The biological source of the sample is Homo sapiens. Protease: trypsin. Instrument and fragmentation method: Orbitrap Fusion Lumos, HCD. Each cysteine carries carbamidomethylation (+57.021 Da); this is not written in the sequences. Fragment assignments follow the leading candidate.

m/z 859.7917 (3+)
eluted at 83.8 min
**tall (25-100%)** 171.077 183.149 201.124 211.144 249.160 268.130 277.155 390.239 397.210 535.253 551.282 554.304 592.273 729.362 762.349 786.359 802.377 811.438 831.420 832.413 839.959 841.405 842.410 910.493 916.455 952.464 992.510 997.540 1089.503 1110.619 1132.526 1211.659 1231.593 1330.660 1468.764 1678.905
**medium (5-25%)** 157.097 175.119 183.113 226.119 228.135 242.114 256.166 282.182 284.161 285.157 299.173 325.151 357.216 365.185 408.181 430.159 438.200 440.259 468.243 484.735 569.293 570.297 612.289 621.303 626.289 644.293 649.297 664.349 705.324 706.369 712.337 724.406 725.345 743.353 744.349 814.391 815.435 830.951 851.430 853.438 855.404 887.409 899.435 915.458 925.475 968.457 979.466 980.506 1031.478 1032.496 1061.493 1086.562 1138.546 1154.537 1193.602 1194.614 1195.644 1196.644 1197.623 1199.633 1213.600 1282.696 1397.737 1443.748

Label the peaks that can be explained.
440.26 [y_4], 554.30 [y_5 +N], 724.41 [y_7 +GI], 811.44 [y_8 +S], 910.49 [y_9 +V], 997.54 [y_10 +S], 1110.62 [y_11 +I], 1211.66 [y_12 +T], 1282.70 [y_13 +A], 1397.74 [y_14 +N[+0.9840]], 1468.76 [y_15 +A], 1678.91 [y_17 +PI], 839.96 [y_17(2+)], 157.10 [b_2 +GV], 256.17 [b_3 +V], 357.22 [b_4 +T], 786.36 [b_8], 899.44 [b_9 +I], 980.51 [y_10-NH3], 830.95 [y_17-H2O(2+)], 979.47 [b_10-NH3], 282.18 [int PIA], 299.17 [int QGI], 397.21 [int PIAN[+0.9840]], 468.24 [int PIAN[+0.9840]A], 569.29 [int PIAN[+0.9840]AT]

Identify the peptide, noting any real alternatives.
GVVTDEQGIPIAN[+0.9840]ATISVSGINHGVK, 0.98

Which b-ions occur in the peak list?
b2, b3, b4, b8 and b9.